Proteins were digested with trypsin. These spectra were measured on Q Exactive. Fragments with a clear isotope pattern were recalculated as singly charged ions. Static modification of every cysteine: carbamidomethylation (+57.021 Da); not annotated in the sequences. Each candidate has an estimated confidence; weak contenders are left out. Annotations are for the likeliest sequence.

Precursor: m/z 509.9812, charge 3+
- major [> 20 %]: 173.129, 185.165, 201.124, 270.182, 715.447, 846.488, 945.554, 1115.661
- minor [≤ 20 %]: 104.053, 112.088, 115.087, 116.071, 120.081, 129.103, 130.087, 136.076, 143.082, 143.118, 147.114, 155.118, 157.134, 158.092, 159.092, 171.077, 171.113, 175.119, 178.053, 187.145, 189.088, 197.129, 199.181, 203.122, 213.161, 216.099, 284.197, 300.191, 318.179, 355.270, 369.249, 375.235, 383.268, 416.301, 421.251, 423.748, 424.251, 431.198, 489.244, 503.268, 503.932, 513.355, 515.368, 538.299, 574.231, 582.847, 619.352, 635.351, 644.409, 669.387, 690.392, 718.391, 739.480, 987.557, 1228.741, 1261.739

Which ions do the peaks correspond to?
147.11 → y1
416.30 → y3
515.37 → y4
644.41 → y5
715.45 → y6
846.49 → y7
423.75 → y7^2
945.55 → y8
1115.66 → y10
1228.74 → y11
201.12 → b2
300.19 → b3
129.10 → y1-H2O
130.09 → y1-NH3
173.13 → a2
143.12 → internal IG-CO
171.11 → internal IG
185.17 → internal LV-CO
213.16 → internal LV
270.18 → internal VIG
284.20 → internal IGI
383.27 → internal LVIG
431.20 → internal VMAE
104.05 → immonium M
112.09 → immonium R-NH3

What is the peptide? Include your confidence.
{"SLVIGIVMAEVLRK": 0.99}

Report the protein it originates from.
Bifunctional ligase/repressor BirA (birA, P06709, Escherichia coli), residues 150 to 163.